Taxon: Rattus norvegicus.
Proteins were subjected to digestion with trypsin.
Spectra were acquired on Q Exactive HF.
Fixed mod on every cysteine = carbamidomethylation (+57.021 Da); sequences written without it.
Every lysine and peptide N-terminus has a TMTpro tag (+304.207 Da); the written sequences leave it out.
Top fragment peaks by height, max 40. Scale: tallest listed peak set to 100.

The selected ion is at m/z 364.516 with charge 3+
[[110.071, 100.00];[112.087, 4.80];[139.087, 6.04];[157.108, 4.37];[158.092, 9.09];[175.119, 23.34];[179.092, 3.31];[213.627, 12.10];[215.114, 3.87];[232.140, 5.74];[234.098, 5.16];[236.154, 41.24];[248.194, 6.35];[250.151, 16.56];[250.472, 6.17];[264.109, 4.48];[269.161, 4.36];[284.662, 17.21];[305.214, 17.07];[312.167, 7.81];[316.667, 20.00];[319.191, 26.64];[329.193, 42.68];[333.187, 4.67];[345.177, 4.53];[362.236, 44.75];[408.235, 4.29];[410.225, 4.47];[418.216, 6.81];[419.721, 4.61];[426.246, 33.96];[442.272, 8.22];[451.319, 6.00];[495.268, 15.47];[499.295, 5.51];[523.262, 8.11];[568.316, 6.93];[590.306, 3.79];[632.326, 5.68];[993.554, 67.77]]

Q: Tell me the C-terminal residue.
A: Arginine [R].

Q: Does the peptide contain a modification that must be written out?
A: Yes. Modification list: phosphorylation on S3.

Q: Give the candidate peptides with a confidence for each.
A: GHS(+79.97)PPGR (high, 99%)

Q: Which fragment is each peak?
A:
175.119: y1
232.140: y2
329.193: y3
426.246: y4
213.627: y4^2
362.236: b1
499.295: b2
250.151: b2^2
157.108: y1-H2O
158.092: y1-NH3
215.114: y2-NH3
312.167: y3-NH3
408.235: y4-H2O
495.268: y5-H3PO4
632.326: y6-H3PO4
316.667: y6-H3PO4^2
568.316: b3-H3PO4
284.662: b3-H3PO4^2
333.187: b4-H3PO4^2
410.225: b6-H3PO4^2
110.071: imm. H
112.087: imm. R-NH3
305.214: tag ion

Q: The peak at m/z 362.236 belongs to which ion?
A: m/z 362.236 is assigned as b1, that is, the first residue (G), charge 1+.